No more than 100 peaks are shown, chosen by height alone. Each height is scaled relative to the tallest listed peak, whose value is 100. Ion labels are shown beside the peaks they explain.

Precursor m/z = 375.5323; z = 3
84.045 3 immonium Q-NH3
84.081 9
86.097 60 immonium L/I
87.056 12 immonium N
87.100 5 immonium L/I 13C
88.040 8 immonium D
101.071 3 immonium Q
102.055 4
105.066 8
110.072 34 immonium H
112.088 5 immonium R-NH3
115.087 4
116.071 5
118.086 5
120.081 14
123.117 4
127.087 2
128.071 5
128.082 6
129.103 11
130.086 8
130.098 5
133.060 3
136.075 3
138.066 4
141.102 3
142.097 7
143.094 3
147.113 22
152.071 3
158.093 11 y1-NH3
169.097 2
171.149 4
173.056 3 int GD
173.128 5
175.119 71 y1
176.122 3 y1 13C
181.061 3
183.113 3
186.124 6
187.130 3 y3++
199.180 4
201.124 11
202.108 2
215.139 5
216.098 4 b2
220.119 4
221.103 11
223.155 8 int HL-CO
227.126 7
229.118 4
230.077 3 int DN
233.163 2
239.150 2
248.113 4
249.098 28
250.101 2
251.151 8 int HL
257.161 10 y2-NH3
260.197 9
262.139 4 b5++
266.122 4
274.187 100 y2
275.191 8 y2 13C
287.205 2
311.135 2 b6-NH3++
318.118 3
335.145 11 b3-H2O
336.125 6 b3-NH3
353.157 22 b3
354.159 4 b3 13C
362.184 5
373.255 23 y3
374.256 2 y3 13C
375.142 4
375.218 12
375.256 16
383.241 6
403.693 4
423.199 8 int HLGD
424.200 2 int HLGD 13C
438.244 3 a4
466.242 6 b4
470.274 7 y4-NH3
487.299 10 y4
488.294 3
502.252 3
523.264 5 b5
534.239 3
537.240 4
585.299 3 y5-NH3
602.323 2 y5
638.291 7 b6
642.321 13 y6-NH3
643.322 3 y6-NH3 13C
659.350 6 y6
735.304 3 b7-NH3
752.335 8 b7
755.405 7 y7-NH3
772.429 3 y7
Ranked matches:
  SQHLGDNVVR (high)
Formula: C46H77N17O16 | Calculated mass: 1123.5734 Da | Matched intensity: 62% | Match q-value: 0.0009 | Protein match: ATP synthase subunit beta, mitochondrial (atp-2, P46561) | Residues: 109-118 | Precursor neutral mass: 1123.575 Da | Cleavage: one end was not made by the enzyme | Order taken from the database: S1-Q2

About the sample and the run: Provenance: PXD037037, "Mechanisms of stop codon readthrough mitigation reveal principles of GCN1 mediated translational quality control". Species in the dataset: Caenorhabditis elegans and Homo sapiens. Cleaved with trypsin. Instrument: Q Exactive HF, HCD.